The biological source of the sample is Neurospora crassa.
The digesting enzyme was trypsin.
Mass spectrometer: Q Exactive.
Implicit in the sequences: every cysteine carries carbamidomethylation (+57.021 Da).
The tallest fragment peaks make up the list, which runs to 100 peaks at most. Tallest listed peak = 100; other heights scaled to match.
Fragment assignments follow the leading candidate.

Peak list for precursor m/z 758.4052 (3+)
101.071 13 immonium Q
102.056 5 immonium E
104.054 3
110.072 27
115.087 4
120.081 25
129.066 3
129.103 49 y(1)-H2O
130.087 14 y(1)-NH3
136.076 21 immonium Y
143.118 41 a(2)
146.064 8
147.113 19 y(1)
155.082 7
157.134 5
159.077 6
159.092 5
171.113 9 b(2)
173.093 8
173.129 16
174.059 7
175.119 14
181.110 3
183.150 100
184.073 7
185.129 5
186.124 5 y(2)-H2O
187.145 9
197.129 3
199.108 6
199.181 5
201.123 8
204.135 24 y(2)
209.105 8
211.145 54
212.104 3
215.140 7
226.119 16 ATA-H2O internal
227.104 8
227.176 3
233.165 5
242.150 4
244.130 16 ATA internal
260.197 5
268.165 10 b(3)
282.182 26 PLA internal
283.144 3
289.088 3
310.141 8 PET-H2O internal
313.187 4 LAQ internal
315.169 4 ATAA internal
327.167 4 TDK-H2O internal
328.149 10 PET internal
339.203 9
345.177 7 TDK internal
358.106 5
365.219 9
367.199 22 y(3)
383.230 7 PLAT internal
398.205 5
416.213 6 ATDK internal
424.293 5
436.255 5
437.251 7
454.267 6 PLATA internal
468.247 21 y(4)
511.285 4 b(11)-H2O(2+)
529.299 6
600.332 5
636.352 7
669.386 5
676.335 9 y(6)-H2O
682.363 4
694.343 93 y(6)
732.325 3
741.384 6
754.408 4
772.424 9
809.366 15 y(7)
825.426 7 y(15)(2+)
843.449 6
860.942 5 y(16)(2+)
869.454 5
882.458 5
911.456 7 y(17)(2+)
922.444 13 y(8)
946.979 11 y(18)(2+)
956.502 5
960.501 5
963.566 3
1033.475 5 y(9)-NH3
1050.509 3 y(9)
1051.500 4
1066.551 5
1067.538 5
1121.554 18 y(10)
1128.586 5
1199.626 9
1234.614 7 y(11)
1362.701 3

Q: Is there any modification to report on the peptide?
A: None to report.

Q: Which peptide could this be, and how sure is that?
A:
- GIPLATAATDKLAQLDPETYGK (prob. 0.99)

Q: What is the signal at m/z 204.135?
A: The ion at m/z 204.135 is y(2), corresponding to the last 2 residues (GK), charge 1+.

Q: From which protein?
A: Orotate phosphoribosyltransferase (ura-5, Q7RVF7), residues 81 to 102.

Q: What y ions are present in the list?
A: y1, y2, y3, y4, y6, y7, y8, y9, y10, y11, y15, y16, y17 and y18.

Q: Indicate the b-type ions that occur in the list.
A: b2 and b3.